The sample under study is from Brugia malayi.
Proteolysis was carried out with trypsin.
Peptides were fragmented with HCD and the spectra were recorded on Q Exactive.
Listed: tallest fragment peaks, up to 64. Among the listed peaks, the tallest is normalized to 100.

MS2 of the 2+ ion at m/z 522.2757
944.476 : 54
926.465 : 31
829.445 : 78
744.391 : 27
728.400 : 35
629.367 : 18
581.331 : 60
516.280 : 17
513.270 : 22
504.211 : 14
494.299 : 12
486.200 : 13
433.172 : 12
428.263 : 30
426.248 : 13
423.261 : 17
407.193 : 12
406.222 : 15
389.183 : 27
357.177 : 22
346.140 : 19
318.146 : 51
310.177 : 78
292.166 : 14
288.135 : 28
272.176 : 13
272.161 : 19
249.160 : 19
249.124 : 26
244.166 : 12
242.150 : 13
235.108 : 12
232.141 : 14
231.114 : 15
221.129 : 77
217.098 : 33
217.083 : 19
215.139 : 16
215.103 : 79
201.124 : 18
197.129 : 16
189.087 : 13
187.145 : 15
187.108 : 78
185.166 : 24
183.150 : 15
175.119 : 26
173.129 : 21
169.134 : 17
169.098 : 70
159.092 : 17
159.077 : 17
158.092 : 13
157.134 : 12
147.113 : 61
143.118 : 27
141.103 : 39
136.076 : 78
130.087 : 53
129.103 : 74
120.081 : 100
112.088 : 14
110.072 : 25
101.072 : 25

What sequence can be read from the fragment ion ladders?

For the precursor at m/z 522.2757 in charge state 2+, the neutral mass is 1042.537 Da.

Take water plus a proton (19.018) as the start and read the y series from the C-terminus:
y1 147.113: +128.095 = K
y2 310.177: +163.064 = Y
y3 423.261: +113.084 = L/I
y4 494.299: +71.038 = A
y5 581.331: +87.032 = S
y6 728.400: +147.069 = F
y7 829.445: +101.045 = T
y8 944.476: +115.031 = D
End of the y ladder to MH+: 99.07 = V

Record: peptide VDTFSAIYK, matched; mass 1042.534 Da, calculated. Caveat: nothing in these steps tells L from I.

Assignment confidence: 0.99
Matched peaks: 147.113 is y1, 310.177 is y2, 423.261 is y3, 494.299 is y4, 581.331 is y5, 728.400 is y6, 829.445 is y7, 944.476 is y8, 215.103 is b2, 129.103 is y1-H2O, 130.087 is y1-NH3, 292.166 is y2-H2O, 406.222 is y7-H2O++, 926.465 is y8-H2O, 187.108 is a2, 513.270 is prec-H2O++, 159.077 is int(SA), 189.087 is int(DT-CO), 217.083 is int(DT), 217.098 is int(FS-H2O), 221.129 is int(TF-CO), 231.114 is int(TF-H2O), 235.108 is int(FS), 249.124 is int(TF), 272.161 is int(SAI), 407.193 is int(TFSA), 120.081 is F immonium, 136.076 is Y immonium